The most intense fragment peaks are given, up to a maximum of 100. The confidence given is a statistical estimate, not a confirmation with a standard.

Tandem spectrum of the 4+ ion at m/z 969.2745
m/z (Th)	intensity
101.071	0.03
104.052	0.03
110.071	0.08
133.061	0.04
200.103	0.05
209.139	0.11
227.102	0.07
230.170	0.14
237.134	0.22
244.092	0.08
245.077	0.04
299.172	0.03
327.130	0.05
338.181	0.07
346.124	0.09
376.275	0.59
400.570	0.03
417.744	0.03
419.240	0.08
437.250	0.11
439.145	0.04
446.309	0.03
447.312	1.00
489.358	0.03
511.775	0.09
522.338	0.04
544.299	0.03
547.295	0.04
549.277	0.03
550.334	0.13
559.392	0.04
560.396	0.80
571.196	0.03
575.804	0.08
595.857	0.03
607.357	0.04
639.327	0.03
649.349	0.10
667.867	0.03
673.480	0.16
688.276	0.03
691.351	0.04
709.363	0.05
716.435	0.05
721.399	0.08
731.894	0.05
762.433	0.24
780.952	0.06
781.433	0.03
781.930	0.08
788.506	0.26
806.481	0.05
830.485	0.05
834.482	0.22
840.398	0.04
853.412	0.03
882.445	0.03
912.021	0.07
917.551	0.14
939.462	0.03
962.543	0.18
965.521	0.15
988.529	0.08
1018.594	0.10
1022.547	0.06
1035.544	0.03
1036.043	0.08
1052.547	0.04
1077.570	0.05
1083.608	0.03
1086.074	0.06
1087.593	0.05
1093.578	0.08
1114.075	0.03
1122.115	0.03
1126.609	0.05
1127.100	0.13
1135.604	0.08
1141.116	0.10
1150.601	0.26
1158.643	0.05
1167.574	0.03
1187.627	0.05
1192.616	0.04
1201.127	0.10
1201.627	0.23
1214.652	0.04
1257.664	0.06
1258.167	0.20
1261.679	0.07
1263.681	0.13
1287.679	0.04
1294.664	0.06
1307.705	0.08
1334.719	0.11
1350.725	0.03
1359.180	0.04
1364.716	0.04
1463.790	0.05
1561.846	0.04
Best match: HVTVIGGGLMGAGIAQVAAATGHTVMLVDQTEDILAK(tmt)
Chance of being right: 0.99
Alternatives: none found
Elemental formula: C166[13C]4H286N45[15N]O52S2
Precursor error: -0.2 ppm
Intensity explained: 72%
Bonds covered: 29 of 36
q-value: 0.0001
From protein: 3-hydroxyacyl-CoA dehydrogenase (HADH, A0ABI7YC58)
Location: 29-65
Protein's organism: Felis catus
Fragment ions: 447.312 = y2, 560.396 = y3, 376.275 = y1, 788.506 = y5, 1150.601 = b13, 1201.627 = b26 2+ iso1, 834.482 = b9, 237.134 = b2, 673.480 = y4, 965.521 = b10, 230.170 = cleaved tag, 917.551 = y6, 1263.681 = b14, 550.334 = b5, 1127.100 = b25-NH3 2+, 437.250 = b4, 1334.719 = b15, 209.139 = a2, 1018.594 = y7, 1201.127 = b26 2+, 346.124 = internal TED, 511.775 = b11 2+, 721.399 = b8, 244.092 = internal DQ, 419.240 = b4-H2O, 1135.604 = b25 2+, 1093.578 = b12, 575.804 = b13 2+, 110.071 = H immonium, 1261.679 = y9, 338.181 = b3, 1086.074 = b24 2+, 1022.547 = b11, 1257.664 = b27 2+, 200.103 = internal AQ, 731.894 = b16 2+, 806.481 = a9, 1126.609 = b25-H2O 2+, 607.357 = b6, 245.077 = internal ED, 547.295 = b12 2+, 1192.616 = b26-NH3 2+, 1364.716 = b29 2+, 1561.846 = b17, 522.338 = a5, 101.071 = Q immonium, 104.052 = M immonium, 781.433 = b17 2+, 667.867 = b15 2+, 299.172 = internal AQV, 417.744 = b9 2+, 1035.544 = b23 2+

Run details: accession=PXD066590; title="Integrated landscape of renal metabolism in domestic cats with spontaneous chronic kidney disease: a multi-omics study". Organism: Felis catus. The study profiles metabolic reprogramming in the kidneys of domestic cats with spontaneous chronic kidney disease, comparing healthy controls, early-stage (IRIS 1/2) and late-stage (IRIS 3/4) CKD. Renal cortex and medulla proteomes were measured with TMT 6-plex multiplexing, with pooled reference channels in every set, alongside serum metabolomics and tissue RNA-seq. Experimental condition: material: kidney medulla. Enzyme: trypsin. The mass spectrometer was Orbitrap Fusion Lumos.